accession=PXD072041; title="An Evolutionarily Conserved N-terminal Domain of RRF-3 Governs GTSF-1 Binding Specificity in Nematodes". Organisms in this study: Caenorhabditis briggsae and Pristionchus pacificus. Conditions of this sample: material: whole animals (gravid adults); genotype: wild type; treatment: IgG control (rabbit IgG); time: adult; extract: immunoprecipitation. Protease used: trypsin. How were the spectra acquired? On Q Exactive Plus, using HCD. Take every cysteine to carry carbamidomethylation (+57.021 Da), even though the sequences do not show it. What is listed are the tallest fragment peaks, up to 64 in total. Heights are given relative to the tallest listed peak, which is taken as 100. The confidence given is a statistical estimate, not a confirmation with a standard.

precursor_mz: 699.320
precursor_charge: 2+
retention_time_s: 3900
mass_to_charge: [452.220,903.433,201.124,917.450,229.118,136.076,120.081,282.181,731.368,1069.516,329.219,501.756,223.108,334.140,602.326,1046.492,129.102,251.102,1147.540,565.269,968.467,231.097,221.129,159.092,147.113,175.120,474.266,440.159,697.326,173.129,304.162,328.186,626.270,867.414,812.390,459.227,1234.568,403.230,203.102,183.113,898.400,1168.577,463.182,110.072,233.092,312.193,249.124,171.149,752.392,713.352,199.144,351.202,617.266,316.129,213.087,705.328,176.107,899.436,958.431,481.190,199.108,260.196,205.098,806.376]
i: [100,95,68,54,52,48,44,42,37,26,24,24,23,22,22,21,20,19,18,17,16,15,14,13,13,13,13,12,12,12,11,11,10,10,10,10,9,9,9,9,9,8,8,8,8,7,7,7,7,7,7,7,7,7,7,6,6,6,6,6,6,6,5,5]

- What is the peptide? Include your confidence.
  YSTEWEQAVER (99%)

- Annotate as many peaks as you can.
  917.450 y7
136.076 Imm-Y
731.368 y6
223.108 a2
334.140 b3-H2O
602.326 y5
1046.492 y8
251.102 b2
1147.540 y9
565.269 y9-H2O^2
159.092 Imm-W
175.120 y1
474.266 y4
304.162 y2
459.227 y7^2
1234.568 y10
403.230 y3
463.182 b4-H2O
233.092 b2-H2O
713.352 y6-H2O
899.436 y7-H2O
481.190 b4

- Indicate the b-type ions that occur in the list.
  b2 and b4.